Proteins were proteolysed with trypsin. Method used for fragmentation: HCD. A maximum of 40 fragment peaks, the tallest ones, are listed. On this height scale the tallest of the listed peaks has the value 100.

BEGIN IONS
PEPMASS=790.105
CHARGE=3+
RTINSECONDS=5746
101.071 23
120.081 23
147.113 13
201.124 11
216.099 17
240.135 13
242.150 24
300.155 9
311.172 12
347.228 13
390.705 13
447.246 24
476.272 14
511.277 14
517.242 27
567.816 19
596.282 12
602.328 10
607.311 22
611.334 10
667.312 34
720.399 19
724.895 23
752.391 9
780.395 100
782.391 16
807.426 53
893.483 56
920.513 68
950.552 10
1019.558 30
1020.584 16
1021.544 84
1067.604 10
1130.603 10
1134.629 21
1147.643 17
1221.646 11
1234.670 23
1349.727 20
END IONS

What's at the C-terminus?
Residue: lysine (K).

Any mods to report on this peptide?
Yes. Mods: cyclisation to pyroglutamate on the N-terminus.

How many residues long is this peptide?
Length: 21 residues.

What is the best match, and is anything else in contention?
[Gln->pyro-Glu]-QRAQEALLQLSQVLSLMETVK (99%)

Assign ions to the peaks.
Q immonium = 101.071, y1 = 147.113, int LS = 201.124, int SQ = 216.099, int LQ = 242.150, y3 = 347.228, b7^2 = 390.705, b8^2 = 447.246, y4 = 476.272, b9^2 = 511.277, b10^2 = 567.816, b5 = 596.282, b11-H2O^2 = 602.328, y5 = 607.311, b11^2 = 611.334, b6 = 667.312, y6 = 720.399, b13^2 = 724.895, b7 = 780.395, y7 = 807.426, b8 = 893.483, y8 = 920.513, b9 = 1021.544, y10-NH3 = 1130.603, b10 = 1134.629, y10 = 1147.643, b11 = 1221.646, y11 = 1234.670, b12 = 1349.727

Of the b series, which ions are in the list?
b5, b6, b7, b8, b9, b10, b11, b12 and b13.

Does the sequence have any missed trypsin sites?
1 in total, after R2.